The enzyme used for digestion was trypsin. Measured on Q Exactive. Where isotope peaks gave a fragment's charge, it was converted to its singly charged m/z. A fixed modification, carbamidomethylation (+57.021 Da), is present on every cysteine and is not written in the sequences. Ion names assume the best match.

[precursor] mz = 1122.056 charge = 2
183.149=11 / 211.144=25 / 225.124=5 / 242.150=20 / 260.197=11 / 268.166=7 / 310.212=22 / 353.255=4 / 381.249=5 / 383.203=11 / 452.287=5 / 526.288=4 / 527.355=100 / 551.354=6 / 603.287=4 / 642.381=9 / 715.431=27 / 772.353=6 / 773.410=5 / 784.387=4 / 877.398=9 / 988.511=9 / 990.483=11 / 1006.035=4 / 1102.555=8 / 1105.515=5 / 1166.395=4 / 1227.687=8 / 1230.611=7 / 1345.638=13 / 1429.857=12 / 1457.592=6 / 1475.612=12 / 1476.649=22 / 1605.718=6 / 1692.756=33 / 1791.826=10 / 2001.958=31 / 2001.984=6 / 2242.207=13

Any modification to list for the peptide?
The answer is no.

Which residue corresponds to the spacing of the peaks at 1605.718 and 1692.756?
A difference of 87.038 is observed; it matches serine (S), residue mass 87.032.

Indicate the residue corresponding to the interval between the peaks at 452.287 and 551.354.
A gap of 99.067 fits valine (V), residue mass 99.068.

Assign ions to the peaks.
mz,ion
183.149,PL-CO internal
211.144,PL internal
225.124,b2-NH3
242.150,b2
260.197,y2
268.166,PGI internal
310.212,PLV internal
381.249,PGII internal
452.287,b4
526.288,PLVSE internal
527.355,y5
551.354,b5
642.381,y6
988.511,y9
1102.555,y10
1230.611,y11
1345.638,y12
1605.718,y14
1692.756,y15
1791.826,y16
2001.958,y18

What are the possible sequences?
IQPLVSEMDQNSQMDPGIIK - firm, 99%

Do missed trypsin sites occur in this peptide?
No.